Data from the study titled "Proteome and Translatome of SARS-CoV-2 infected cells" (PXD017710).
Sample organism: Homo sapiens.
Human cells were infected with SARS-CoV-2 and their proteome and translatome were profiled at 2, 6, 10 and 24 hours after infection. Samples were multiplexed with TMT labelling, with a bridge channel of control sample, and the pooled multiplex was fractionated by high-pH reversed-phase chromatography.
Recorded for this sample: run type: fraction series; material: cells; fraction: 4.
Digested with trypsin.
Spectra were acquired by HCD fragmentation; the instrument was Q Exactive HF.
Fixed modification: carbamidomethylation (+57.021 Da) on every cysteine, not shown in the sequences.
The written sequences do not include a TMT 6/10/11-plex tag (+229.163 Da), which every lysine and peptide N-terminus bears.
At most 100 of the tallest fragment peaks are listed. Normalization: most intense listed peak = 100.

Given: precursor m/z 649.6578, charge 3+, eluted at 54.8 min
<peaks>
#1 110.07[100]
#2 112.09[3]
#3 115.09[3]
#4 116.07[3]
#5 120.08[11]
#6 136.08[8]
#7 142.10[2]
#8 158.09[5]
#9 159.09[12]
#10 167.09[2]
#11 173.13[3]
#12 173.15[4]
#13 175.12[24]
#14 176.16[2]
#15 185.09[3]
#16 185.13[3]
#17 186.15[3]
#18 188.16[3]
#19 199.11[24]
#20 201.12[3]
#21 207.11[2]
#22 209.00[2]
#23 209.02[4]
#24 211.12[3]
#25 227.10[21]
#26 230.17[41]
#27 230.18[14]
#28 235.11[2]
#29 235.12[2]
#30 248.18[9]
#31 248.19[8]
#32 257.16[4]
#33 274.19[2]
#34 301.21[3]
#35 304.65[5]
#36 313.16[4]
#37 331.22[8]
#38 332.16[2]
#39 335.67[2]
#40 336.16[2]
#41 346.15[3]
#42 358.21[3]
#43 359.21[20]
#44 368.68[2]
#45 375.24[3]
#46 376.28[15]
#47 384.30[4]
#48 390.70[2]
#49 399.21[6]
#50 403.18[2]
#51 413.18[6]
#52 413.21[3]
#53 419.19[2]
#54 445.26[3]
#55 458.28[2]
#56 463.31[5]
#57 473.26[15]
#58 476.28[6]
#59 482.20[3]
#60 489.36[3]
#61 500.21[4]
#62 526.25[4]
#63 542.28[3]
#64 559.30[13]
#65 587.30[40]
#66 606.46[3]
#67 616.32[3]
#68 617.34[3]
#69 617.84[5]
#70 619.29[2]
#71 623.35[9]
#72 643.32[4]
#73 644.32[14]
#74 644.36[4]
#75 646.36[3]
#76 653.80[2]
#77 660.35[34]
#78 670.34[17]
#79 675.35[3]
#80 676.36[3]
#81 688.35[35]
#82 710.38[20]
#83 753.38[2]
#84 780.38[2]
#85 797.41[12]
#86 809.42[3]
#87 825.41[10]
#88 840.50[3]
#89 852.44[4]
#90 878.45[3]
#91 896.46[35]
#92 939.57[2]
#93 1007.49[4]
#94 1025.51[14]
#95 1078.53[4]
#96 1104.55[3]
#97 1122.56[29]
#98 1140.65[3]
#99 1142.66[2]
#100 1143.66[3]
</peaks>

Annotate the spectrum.
y1 +R = 175.12, y2 +V = 274.19, y3 +T = 375.24, y4 +T = 476.28, y5 +F = 623.35, y6 +S = 710.38, y7 +W = 896.46, y8 +E = 1025.51, y9 +P = 1122.56, b1 +E = 359.21, b2 +N = 473.26, b3 +N = 587.30, b4 +T = 688.35, b5 +H = 825.41, b5^2 = 413.21, b7^2 +PE = 526.25, b8^2 +W = 619.29, y1-17 = 158.09, y2-17 = 257.16, y3-17 = 358.21, y7-18 = 878.45, y8-18 = 1007.49, y9-18 = 1104.55, b4-18 = 670.34, b9-18^2 = 653.80, a1 = 331.22, a2 = 445.26, a3 = 559.30, a4 = 660.35, a5 = 797.41, internal-TV-28 = 173.13, internal-PE-28 = 199.11, internal-TV = 201.12, internal-SF-28 = 207.11, internal-PE = 227.10, internal-SF = 235.11, internal-HP = 235.12, internal-SFT = 336.16, internal-PEW = 413.18, internal-PEWS = 500.21, H immonium = 110.07, R-17 immonium = 112.09, F immonium = 120.08, W immonium = 159.09, cleaved tag = 230.17

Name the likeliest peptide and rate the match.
{"ENNTHPEWSFTTVR": 0.99}

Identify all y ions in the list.
y1, y2, y3, y4, y5, y6, y7, y8 and y9.

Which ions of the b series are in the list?
b1, b2, b3, b4, b5, b7 and b8.

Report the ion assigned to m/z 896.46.
m/z 896.46, ion y7, the last 7 residues (WSFTTVR), charge 1+.